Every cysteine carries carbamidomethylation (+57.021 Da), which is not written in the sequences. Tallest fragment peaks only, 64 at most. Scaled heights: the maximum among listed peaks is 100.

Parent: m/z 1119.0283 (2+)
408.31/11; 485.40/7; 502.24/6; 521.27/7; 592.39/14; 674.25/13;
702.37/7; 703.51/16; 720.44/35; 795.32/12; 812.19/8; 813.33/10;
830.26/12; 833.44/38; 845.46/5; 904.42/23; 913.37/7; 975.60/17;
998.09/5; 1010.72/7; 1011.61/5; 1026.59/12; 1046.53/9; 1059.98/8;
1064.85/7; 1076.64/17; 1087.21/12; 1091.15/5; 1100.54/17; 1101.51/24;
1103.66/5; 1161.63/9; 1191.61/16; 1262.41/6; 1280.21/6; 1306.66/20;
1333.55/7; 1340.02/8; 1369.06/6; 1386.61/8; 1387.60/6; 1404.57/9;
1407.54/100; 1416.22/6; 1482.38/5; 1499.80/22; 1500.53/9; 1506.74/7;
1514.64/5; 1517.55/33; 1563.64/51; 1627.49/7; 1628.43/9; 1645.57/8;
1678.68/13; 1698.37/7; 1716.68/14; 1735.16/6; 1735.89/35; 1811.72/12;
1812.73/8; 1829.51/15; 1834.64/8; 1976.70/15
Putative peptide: ANGCVGDGVTDDTAAIQALFNK (99%)
Modifications: only the fixed ones | Chemical formula: C93H149N27O35S | Precursor error: -0.4 ppm | Bonds covered: 19 of 21 | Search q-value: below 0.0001 | Order taken from the database: A1-N2, N21-K22
Ion assignments:
| m/z | ion |
|---|---|
| 408.31 | y3 |
| 502.24 | b5 |
| 521.27 | y4 |
| 592.39 | y5 |
| 674.25 | b7 |
| 702.37 | y6-H2O |
| 720.44 | y6 |
| 812.19 | b9-H2O |
| 813.33 | b9-NH3 |
| 830.26 | b9 |
| 833.44 | y7 |
| 904.42 | y8 |
| 913.37 | b10-H2O |
| 975.60 | y9 |
| 998.09 | y19^2 |
| 1026.59 | y20^2 |
| 1046.53 | b11 |
| 1076.64 | y10 |
| 1161.63 | b12 |
| 1191.61 | y11 |
| 1262.41 | b13 |
| 1306.66 | y12 |
| 1333.55 | b14 |
| 1386.61 | b15-H2O |
| 1404.57 | b15 |
| 1407.54 | y13 |
| 1499.80 | b16-H2O |
| 1500.53 | b16-NH3 |
| 1506.74 | y14 |
| 1517.55 | b16 |
| 1563.64 | y15 |
| 1627.49 | b17-H2O |
| 1645.57 | b17 |
| 1678.68 | y16 |
| 1716.68 | b18 |
| 1735.89 | y17 |
| 1811.72 | b19-H2O |
| 1834.64 | y18 |
| 1976.70 | b20 |

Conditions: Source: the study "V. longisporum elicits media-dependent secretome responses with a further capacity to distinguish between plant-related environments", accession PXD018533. Species of origin: Verticillium longisporum. Conditions of this sample: strain: Vl43; material: culture supernatant (exoproteome); medium: simulated xylem medium; time: 4 days in test medium after 4 days pre-culture. The enzyme used for digestion was trypsin. Run on LTQ Orbitrap Velos, fragmented with CID. Fragment m/z values are accurate only to about 0.5.